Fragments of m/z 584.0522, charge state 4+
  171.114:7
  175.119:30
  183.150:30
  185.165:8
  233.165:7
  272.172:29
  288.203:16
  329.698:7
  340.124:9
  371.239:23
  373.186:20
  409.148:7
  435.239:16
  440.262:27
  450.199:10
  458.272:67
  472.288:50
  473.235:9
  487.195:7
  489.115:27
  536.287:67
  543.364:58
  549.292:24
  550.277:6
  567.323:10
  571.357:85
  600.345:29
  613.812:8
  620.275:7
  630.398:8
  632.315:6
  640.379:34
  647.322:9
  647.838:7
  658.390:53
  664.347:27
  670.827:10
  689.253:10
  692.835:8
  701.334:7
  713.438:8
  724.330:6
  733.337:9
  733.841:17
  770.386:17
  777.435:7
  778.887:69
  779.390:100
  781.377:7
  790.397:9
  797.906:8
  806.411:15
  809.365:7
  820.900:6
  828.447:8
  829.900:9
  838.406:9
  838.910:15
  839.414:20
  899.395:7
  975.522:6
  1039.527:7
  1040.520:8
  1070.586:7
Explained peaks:
175.12 → y1 +R
288.20 → y2 +I
435.24 → y3 +M[Oxidation]
536.29 → y4 +T
664.35 → y5 +Q
777.44 → y6 +L
1039.53 → y8 +FD
632.32 → y10 2+ +HS
733.34 → y12 2+ +SD
838.41 → y14 2+ +PL
371.24 → b3 +RTL
458.27 → b4 +S
571.36 → b5 +I
658.39 → b6 +S
329.70 → b6 2+
1070.59 → b10
647.84 → b12 2+ +HS
778.89 → b14 2+ +FD
472.29 → y4-CH4SO
600.35 → y5-CH4SO
647.32 → y5-NH3
975.52 → y8-CH4SO
724.33 → y12-H2O 2+
781.38 → y13-NH3 2+
806.41 → y14-CH4SO 2+
829.90 → y14-NH3 2+
440.26 → b4-H2O
640.38 → b6-H2O
770.39 → b14-NH3 2+
543.36 → a5
630.40 → a6
340.12 → int. SDH
487.20 → int. DHSF
779.39 → b14 2+ M+1
838.91 → y14 2+ M+1
839.41 → y14 2+ M+2
Possible sequences:
#1 RTLSISPLSDHSFDLQTM[Oxidation]IR - 99%
Elemental formula: C100H165N29O33S; Error: -2.1 ppm; Intensity explained: 75%; Taxon: Homo sapiens; Residues the ladder does not order: R1-L3, P7-L8, S9-D10, H11-S12, F13-D14

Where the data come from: The sample comes from Homo sapiens. Cleaved with trypsin. The data were collected using HCD fragmentation.